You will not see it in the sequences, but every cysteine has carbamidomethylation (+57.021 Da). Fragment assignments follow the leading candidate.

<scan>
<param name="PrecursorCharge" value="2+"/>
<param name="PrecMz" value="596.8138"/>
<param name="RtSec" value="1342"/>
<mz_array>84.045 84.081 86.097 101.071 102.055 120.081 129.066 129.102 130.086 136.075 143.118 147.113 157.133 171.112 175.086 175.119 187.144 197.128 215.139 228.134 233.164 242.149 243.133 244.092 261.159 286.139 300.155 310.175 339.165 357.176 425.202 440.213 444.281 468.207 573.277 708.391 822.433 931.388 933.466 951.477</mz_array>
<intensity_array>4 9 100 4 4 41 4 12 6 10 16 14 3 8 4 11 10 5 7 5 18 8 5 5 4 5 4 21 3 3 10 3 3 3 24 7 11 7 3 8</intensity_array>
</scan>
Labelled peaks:
86.097 → L/I immonium
310.175 → y2+
143.118 → int(GL-CO)
147.113 → y1+
129.102 → y1-H2O+
822.433 → y7+
425.202 → y3+
136.075 → Y immonium
84.081 → K-NH3 immonium
171.112 → int(GL)
951.477 → y8+
242.149 → b3+
215.139 → int(LE-CO)
708.391 → y6+
130.086 → y1-NH3+
243.133 → int(LE)
228.134 → int(NL)
286.139 → int(GID)
244.092 → int(EN)
102.055 → E immonium
129.066 → b2+
101.071 → a2+
300.155 → int(GLE)
84.045 → E-H2O immonium
468.207 → b5-NH3+
339.165 → int(LEN-H2O)
357.176 → int(LEN)
933.466 → y8-H2O+
Putative peptide: AGLENLGIDYK - secure, 99%
Formula: C53H85N13O18
Calculated mass: 1191.6136 Da
Error: -0.4 ppm
Order taken from the database: A1-G2, L6-I8

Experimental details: Sample details: organism: SEM1b microbial consortium (Ruminiclostridium thermocellum, Coprothermobacter proteolyticus, Methanothermobacter thermautotrophicus and others); material: cells from culture; medium: spruce cellulose medium; time: 18 h. Proteolysis: trypsin. Precursors were fragmented using HCD; instrument: Q Exactive.